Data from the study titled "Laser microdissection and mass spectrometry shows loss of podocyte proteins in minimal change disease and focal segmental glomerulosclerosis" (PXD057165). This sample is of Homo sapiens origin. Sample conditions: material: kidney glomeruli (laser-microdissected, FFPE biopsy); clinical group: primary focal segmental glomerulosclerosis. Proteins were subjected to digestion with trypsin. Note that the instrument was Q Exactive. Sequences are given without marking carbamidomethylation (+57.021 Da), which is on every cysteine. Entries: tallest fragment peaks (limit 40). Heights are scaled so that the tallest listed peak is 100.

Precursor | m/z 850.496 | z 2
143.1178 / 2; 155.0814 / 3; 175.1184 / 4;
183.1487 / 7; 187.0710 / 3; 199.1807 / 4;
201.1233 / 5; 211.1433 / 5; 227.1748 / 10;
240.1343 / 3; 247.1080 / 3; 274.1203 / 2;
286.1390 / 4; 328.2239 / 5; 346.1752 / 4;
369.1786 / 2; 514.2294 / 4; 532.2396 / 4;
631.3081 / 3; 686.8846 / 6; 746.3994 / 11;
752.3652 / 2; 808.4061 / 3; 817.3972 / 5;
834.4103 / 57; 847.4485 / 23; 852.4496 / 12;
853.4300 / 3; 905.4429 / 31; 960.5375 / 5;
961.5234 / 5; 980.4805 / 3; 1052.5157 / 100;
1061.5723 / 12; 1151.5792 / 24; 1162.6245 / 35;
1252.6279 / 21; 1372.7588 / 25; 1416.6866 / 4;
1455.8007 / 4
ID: LLTPITTLTSEQIQK(me) (weak, 60%) or LLTPITTLTSE(me)QIQK (very weak, 25%)
The doubt is over which residue is modified.
Source protein: Collagen alpha-3(VI) chain (COL6A3, P12111) | Residues: 1404-1418 | Protein's organism: Homo sapiens | Neutral mass: 1698.977 Da
Peak annotations, taking the likeliest candidate: 746.40 y6+, 847.45 y7+, 960.54 y8+, 1061.57 y9+, 1162.62 y10+, 1372.76 y12+, 686.88 y12++, 227.17 b2+, 328.22 b3+, 143.12 y1-H2O+, 1455.80 y13-H2O+, 199.18 a2+